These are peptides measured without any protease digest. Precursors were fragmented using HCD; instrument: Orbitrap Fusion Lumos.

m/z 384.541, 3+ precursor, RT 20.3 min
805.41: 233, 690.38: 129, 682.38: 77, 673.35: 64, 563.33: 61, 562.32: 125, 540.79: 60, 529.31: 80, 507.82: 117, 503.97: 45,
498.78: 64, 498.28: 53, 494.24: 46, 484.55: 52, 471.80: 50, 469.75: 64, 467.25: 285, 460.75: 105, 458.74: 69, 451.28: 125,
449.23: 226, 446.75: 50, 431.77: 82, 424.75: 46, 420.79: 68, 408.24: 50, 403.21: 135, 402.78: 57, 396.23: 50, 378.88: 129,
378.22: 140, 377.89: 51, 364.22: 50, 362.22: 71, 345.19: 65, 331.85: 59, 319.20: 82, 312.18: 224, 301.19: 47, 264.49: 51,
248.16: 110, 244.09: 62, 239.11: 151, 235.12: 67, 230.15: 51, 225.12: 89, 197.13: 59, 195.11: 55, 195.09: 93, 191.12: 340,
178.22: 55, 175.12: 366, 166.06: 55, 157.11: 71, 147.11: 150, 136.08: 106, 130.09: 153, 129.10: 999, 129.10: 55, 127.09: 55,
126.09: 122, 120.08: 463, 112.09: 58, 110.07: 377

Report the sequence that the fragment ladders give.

Precursor m/z 384.541, charge 3+, neutral mass 1150.601 Da.

y series, C-terminal end first, starting from the mass of water plus a proton (19.018):
y1 175.12: +156.10 = R
y2 312.18: +137.06 = H
y3 449.23: +137.05 = H
y4 562.32: +113.09 = L/I
y5 690.38: +128.06 = Q
y6 805.41: +115.03 = D
The last y ion falls 346.20 short of MH+, which corresponds to a gap, not read here

Putting the steps together: <gap 346.20>DQLHHR. This is not a full sequence. L = Leu or Ile.

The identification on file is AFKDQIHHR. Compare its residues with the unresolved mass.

The gap of 346.20 is AFK, calculated 346.200.
Whole peptide: calculated 1150.600 Da, measured 1150.601.

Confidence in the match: almost certain
Fragment ions: Imm-H (110.07); Imm-R-NH3 (112.09); Imm-F (120.08); y1-H2O (157.11); y1 (175.12); a2 (191.12); y3^2 (225.12); internal DQ (244.09); y2 (312.18); y6^2 (403.21); y3 (449.23); y7-NH3^2 (458.74); y7^2 (467.25); internal DQIH (494.24); y8^2 (540.79); y4 (562.32); y5-NH3 (673.35); y5 (690.38); y6 (805.41)